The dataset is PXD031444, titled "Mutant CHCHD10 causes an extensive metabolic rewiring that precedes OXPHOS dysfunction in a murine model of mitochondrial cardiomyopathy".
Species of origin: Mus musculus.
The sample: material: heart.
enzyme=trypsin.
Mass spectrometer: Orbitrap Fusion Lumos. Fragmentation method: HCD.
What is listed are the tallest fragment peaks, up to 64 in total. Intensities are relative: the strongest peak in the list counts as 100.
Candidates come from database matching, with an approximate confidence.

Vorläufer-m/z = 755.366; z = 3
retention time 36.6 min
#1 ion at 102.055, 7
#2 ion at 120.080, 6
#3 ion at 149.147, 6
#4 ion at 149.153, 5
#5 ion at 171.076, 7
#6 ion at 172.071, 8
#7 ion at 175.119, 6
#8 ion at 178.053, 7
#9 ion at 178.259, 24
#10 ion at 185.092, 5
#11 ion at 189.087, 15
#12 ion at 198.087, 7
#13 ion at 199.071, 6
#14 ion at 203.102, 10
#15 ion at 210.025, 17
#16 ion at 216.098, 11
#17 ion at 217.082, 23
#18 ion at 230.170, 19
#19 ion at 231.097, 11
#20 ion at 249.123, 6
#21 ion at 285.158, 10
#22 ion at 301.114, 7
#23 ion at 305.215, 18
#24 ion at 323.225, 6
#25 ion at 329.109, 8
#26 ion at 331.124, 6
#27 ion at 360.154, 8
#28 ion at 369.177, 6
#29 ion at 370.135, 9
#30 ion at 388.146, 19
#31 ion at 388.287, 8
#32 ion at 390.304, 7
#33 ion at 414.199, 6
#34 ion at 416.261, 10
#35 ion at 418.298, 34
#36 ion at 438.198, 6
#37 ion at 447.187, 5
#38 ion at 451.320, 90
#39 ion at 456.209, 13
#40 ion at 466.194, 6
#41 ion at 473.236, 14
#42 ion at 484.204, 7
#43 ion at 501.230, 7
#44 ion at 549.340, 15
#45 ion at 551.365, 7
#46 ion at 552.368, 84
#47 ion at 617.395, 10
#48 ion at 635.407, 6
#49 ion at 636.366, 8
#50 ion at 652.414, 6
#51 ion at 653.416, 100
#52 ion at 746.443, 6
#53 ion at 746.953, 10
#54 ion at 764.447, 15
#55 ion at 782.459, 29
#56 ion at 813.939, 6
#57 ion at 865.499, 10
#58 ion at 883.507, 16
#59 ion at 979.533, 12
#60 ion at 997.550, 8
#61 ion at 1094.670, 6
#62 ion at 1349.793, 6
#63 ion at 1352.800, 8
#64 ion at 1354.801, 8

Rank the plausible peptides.
SENGLEFTSSGSANTETTK[TMTpro]
Chance of being right: 99%

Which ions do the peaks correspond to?
653.416 is y(3), 451.320 is y(1), 552.368 is y(2), 782.459 is y(4), 217.082 is b(2), 388.146 is b(4), 305.215 is whole tag, 883.507 is y(5), 189.087 is a(2), 764.447 is y(4)-H2O, 473.236 is a(5), 979.533 is y(6)-H2O, 216.098 is internal-NT, 231.097 is internal-TE, 285.158 is internal-NGL, 203.102 is internal-TT, 865.499 is y(5)-H2O, 370.135 is b(4)-H2O, 360.154 is a(4), 172.071 is internal-NG, 997.550 is y(6), 484.204 is b(5)-NH3, 198.087 is internal-NT-H2O, 102.055 is imm. E, 501.230 is b(5), 301.114 is internal-ENG, 199.071 is b(2)-H2O, 331.124 is b(3), 120.080 is imm. F, 249.123 is internal-FT, 635.407 is y(3)-H2O, 414.199 is internal-ENGL, 185.092 is internal-TT-H2O